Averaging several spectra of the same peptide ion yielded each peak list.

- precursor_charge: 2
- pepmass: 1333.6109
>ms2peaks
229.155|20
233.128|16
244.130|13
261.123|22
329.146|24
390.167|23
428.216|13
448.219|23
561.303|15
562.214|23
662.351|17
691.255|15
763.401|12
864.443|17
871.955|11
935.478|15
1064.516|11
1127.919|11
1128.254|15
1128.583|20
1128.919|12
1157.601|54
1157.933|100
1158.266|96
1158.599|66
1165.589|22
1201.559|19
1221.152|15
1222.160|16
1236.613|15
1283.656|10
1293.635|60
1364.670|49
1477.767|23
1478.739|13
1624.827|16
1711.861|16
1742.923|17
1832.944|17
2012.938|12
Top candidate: YTPYEGDESFLAGATEATTTLWDK (prob. 0.99)
Chemical formula: C120H172N26O43
Calculated monoisotopic mass: 2665.2072 Da
Bonds covered: 16 of 23
Organism: Escherichia coli
Order not fixed by the main ion series: Y1-T2, P3-E5, G6-E8, W22-K24
Assignments: [(448.22, "y3"), (561.30, "y4"), (662.35, "y5"), (763.40, "y6"), (864.44, "y7"), (935.48, "y8"), (1064.52, "y9"), (1165.59, "y10"), (1236.61, "y11"), (1293.64, "y12"), (1364.67, "y13"), (1477.77, "y14"), (1624.83, "y15"), (1711.86, "y16"), (2012.94, "y19"), (1201.56, "y22(2+)"), (244.13, "y2-H2O"), (390.17, "int(PYE)"), (562.21, "int(PYEGD)"), (691.26, "int(PYEGDE)")]

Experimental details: This one is from Escherichia coli. Method used for fragmentation: HCD.